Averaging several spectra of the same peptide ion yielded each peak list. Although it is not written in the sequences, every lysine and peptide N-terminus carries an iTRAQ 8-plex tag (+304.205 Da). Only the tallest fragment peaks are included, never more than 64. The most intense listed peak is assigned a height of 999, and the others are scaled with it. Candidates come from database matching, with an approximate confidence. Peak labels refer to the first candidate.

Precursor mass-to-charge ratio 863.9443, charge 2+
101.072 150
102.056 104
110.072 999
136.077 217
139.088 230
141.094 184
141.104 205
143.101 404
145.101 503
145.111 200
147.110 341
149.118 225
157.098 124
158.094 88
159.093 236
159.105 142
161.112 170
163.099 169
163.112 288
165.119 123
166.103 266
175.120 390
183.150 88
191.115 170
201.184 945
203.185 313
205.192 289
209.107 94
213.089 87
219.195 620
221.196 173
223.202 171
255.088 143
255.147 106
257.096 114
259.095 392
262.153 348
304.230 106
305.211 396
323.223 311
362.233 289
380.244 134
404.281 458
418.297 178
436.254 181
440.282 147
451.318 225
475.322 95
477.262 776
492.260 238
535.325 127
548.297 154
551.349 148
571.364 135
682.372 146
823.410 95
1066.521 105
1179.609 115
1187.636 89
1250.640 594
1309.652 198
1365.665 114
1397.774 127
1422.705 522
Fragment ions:
  158.09 y1-NH3
  159.09 immonium W
  175.12 y1
  305.21 intact tag
  362.23 b1
  477.26 b2
  548.30 b3
  823.41 y9
  1066.52 y11
  1179.61 y12
  1187.64 b10-NH3
  1250.64 y13
  1365.67 y14
Ranked matches:
1. GN(+0.98)ALGWATAGGSGFR (confidence 0.90)
Mods: deamidation on N2 | Elemental formula: C69[13C]7H115N22[15N]O23 | Theoretical neutral mass: 1725.8741 Da | Matched intensity: 21% | Protein's organism: Escherichia coli | Order not fixed by the main ion series: G5-W6, A7-F14

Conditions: Source organism: Escherichia coli. Peptides were fragmented with HCD.